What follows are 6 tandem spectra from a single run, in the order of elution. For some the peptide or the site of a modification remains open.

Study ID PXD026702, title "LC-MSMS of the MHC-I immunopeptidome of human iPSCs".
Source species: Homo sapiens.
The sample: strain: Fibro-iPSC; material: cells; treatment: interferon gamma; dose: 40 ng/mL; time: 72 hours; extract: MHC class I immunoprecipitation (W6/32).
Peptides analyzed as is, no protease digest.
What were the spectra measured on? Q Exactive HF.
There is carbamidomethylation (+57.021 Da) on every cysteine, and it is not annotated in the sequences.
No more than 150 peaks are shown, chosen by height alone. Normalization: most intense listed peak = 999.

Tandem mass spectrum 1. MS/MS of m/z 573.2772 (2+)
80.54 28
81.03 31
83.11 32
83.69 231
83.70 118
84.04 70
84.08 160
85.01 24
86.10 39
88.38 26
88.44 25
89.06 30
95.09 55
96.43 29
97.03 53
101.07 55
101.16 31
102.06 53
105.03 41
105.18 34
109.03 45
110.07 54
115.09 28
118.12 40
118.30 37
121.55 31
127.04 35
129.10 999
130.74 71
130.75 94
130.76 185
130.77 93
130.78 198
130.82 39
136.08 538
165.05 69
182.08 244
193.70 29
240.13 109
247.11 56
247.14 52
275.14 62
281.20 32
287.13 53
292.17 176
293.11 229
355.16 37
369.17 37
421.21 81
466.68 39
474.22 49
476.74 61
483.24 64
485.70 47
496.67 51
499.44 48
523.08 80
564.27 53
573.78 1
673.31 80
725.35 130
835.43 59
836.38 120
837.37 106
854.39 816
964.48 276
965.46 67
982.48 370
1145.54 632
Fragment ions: 182.08 y1, 725.35 y6, 854.39 y7, 982.48 y8, 292.17 b2, 421.21 b3, 835.43 b7, 964.48 b8, 293.11 y2-H2O, 836.38 y7-H2O, 837.37 y7-NH3, 965.46 y8-NH3, 483.24 y8-NH3++, 275.14 b2-NH3, 474.22 b8-NH3++, 564.27 precursor-H2O++, 1145.54 precursor, 287.13 TGQ internal, 84.04 immonium E-H2O, 84.08 immonium K-NH3, 101.07 immonium Q, 102.06 immonium E, 136.08 immonium Y
Best hit: YKEKTGQEY (99%)

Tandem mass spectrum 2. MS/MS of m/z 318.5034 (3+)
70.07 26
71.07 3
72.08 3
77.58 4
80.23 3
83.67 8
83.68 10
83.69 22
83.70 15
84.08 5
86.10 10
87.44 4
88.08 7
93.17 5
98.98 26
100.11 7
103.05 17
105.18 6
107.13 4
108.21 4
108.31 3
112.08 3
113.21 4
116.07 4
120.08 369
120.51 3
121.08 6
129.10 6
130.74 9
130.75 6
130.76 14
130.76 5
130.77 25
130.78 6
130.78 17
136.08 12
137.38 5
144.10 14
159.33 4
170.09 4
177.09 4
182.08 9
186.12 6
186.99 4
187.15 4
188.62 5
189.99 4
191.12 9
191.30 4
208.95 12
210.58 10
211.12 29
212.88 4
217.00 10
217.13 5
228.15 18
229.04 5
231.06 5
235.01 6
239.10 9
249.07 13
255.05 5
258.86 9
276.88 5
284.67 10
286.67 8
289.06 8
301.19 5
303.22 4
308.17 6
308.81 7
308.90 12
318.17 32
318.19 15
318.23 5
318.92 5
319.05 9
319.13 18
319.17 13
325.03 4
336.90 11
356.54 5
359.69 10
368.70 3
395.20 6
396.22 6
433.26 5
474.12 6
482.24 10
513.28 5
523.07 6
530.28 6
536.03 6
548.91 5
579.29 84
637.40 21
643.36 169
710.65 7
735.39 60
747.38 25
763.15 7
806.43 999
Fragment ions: 182.08 y1, 239.10 y2, 395.20 y3, 482.24 y4, 579.29 y5, 735.39 y6, 806.43 y7, 359.69 y6-NH3++, 191.12 a2, 228.15 AR internal, 70.07 immonium P, 120.08 immonium F, 136.08 immonium Y, 71.07 immonium P M+1, 121.08 immonium F M+1
Best hit: FARPSRGY (90%)

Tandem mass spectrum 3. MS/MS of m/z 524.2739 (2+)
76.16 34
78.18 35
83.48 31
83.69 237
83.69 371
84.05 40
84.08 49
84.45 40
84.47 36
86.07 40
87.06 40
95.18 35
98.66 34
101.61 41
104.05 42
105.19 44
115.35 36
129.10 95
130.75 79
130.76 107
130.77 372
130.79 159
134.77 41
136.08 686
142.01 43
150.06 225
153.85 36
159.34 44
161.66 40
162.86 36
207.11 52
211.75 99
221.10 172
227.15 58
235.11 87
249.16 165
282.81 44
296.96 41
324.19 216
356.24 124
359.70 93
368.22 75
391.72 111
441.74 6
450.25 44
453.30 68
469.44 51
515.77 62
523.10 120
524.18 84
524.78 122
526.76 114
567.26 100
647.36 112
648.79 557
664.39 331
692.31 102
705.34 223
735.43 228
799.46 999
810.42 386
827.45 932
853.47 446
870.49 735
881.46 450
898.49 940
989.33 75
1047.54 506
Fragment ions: 150.06 y1, 221.10 y2, 692.31 y6, 356.24 b3, 453.30 b4, 227.15 b4++, 664.39 b6, 827.45 b7, 898.49 b8, 647.36 b6-NH3, 324.19 b6-NH3++, 810.42 b7-NH3, 881.46 b8-NH3, 799.46 a7, 870.49 a8, 515.77 precursor-NH3++, 1047.54 precursor, 207.11 YA-CO internal, 235.11 YA internal, 84.08 immonium K-NH3, 87.06 immonium N, 104.05 immonium M, 136.08 immonium Y
Best hit: RKAPPNYAM (99%)

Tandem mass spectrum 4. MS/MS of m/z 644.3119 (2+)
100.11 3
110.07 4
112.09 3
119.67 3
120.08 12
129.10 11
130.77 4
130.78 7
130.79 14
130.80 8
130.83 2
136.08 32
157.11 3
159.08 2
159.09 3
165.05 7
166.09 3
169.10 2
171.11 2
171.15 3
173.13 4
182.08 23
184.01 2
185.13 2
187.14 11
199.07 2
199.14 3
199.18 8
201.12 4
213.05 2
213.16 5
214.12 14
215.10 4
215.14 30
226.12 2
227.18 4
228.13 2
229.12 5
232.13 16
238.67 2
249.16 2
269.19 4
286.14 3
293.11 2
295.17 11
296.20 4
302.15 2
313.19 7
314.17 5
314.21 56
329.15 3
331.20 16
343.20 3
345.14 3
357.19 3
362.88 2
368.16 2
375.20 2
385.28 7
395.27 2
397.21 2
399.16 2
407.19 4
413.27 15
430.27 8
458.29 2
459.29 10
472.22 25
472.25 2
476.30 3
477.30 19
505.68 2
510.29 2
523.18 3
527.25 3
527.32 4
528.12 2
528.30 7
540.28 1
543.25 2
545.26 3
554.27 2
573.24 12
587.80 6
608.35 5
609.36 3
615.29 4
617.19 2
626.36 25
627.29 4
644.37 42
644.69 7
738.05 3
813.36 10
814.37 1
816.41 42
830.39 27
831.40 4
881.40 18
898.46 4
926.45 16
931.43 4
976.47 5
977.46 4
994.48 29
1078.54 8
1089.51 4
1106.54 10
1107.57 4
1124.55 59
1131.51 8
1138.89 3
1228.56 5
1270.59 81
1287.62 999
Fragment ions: 182.08 y1, 345.14 y2, 816.41 y6, 931.43 y7, 1131.51 y9, 357.19 b3, 472.22 b4, 543.25 b5, 830.39 b7, 1106.54 b9, 813.36 b7-NH3, 407.19 b7-NH3++, 926.45 b8-NH3, 1089.51 b9-NH3, 1078.54 a9, 1287.62 precursor, 112.09 immonium R-NH3, 136.08 immonium Y, 814.37 b7-NH3 M+1, 831.40 b7 M+1
Best hit: RAEDAMRLYY (90%)

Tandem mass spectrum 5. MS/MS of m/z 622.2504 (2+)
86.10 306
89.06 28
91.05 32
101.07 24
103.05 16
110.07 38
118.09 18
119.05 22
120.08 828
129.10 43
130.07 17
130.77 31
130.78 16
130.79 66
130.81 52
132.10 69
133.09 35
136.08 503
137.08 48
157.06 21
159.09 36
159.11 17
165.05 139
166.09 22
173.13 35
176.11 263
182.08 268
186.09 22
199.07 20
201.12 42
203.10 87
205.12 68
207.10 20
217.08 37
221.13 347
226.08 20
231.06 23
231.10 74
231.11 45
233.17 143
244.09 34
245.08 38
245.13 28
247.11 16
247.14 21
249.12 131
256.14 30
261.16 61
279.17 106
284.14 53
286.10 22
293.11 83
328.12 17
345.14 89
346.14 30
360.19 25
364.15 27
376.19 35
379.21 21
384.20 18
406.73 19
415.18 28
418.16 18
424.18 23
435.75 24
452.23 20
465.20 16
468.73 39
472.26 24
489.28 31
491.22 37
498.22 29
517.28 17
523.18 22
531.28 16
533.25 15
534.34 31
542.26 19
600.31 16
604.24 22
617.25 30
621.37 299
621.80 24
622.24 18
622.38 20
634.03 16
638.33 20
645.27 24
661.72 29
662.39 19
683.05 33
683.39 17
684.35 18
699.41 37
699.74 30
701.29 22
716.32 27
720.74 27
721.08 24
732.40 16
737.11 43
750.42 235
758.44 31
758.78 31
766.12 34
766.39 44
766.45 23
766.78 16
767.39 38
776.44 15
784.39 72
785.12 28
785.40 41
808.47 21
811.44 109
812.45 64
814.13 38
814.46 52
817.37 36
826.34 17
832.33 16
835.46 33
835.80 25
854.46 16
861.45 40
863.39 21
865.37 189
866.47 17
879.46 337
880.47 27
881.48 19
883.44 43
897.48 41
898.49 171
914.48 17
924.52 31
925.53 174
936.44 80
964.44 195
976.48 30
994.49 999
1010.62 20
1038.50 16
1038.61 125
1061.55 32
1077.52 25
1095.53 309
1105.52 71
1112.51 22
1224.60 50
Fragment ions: 182.08 y1, 826.34 y6, 418.16 b4, 701.29 b6, 832.33 b7, 293.11 y2-H2O, 157.06 b2-H2O, 286.10 b3-H2O, 136.08 immonium Y, 159.09 immonium W, 137.08 immonium Y M+1
Best hit: SSENPWMTEY (60%)

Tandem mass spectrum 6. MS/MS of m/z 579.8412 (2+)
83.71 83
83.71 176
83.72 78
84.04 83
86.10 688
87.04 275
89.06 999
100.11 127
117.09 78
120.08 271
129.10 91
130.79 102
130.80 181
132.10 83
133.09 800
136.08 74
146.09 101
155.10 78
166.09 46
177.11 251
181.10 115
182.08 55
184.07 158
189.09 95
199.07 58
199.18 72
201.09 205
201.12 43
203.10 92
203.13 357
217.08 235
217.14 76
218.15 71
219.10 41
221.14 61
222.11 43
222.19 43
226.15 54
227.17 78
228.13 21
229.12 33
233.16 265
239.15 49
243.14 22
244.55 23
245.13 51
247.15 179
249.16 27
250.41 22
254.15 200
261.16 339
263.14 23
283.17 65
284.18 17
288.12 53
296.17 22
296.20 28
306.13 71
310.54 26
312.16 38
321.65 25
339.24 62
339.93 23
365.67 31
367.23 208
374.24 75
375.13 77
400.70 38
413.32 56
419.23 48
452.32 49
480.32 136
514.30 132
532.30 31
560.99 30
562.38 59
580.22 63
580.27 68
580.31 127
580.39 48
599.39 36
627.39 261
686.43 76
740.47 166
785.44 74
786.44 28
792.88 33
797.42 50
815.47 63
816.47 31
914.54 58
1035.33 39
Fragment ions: 219.10 y2, 306.13 y3, 532.30 y5, 785.44 y8, 261.16 b2, 374.24 b3, 627.39 b6, 740.47 b7, 201.09 y2-H2O, 288.12 y3-H2O, 233.16 a2, 599.39 a6, 254.15 PGV internal, 367.23 LPGV internal, 480.32 PGVLL internal, 84.04 immonium E-H2O, 86.10 immonium L/I, 120.08 immonium F, 786.44 y8 M+1
Best hit: FLLPGVLLSEA (99%)